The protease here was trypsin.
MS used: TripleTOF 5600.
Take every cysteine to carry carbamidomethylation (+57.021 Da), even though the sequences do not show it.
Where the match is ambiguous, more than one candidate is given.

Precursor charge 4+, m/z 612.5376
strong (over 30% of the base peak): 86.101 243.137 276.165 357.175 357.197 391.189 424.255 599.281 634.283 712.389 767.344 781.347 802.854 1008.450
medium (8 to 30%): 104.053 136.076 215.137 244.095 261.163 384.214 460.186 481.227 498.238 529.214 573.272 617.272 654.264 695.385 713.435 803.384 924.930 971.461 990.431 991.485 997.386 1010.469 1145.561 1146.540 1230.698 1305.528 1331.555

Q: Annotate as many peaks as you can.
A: 276.165 [y2 +TR], 391.189 [y3 +D], 634.283 [y5 +NE], 781.347 [y6 +F], 573.272 [y9++ +HQV], 767.344 [y12++ +DIC], 802.854 [y13++ +A], 924.930 [y15++ +LM], 244.095 [b2 +EN], 357.175 [b3 +L], 712.389 [b6 +IEL], 215.137 [internal IE-CO], 243.137 [internal IE], 460.186 [internal ADIC], 104.053 [imm M]

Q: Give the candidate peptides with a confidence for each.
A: {"ENLIELMADICHQVFNEDTR": 0.99}

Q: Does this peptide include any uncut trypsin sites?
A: No site was missed.

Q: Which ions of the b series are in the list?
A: b2, b3 and b6.

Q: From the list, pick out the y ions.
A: y2, y3, y5, y6, y9, y12, y13 and y15.

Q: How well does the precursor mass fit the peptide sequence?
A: From the calculated m/z, 612.5387, an error of -1.8 ppm follows.